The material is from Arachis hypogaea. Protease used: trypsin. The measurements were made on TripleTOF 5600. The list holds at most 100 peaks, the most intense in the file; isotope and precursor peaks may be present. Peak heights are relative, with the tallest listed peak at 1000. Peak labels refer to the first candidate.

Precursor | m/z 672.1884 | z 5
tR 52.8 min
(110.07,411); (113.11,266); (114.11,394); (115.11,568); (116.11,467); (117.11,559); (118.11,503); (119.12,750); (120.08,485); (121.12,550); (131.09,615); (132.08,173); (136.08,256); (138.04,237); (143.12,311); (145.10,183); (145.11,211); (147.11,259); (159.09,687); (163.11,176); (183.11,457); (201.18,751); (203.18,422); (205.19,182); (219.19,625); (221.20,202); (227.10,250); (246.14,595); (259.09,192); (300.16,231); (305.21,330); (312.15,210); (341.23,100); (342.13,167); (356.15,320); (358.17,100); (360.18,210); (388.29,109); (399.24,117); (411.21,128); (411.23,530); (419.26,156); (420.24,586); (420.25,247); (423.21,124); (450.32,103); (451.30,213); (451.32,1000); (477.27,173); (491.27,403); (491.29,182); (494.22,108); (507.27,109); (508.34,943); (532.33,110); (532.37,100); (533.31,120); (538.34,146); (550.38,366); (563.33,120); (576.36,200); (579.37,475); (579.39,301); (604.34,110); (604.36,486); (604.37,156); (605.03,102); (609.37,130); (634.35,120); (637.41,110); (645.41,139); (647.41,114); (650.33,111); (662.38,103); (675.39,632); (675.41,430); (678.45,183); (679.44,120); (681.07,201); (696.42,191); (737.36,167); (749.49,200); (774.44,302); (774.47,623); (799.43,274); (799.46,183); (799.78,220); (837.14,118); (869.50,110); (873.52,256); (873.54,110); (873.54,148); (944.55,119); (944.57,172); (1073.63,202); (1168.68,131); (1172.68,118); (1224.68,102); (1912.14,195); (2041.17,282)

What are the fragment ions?
451.32 y1, 508.34 y2, 119.12 reporter, 675.39 b4, 774.47 b5, 420.24 b1, 115.11 reporter, 117.11 reporter, 121.12 reporter, 118.11 reporter, 604.36 b3, 579.37 y3, 116.11 reporter, 110.07 imm(H), 491.27 b2, 114.11 reporter, 305.21 cleaved tag, 356.15 internal-EPE, 2041.17 b14, 113.11 reporter, 300.16 internal-VAE, 1073.63 b8, 681.07 b14+++, 576.36 a3, 749.49 y5, 1912.14 b13, 799.46 b17+++, 944.57 b7, 1172.68 b9, 837.14 b18+++, 873.54 b6, 605.03 b12+++

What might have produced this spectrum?
[iTRAQ8plex]-DALAVVAEVAHK[iTRAQ8plex]VEPEEIVGIAGK[iTRAQ8plex]
Confidence in the match: 99%
Lower-ranked matches: none close

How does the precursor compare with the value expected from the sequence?
Taking 672.1969 as the calculated m/z, the error equals -12.7 ppm.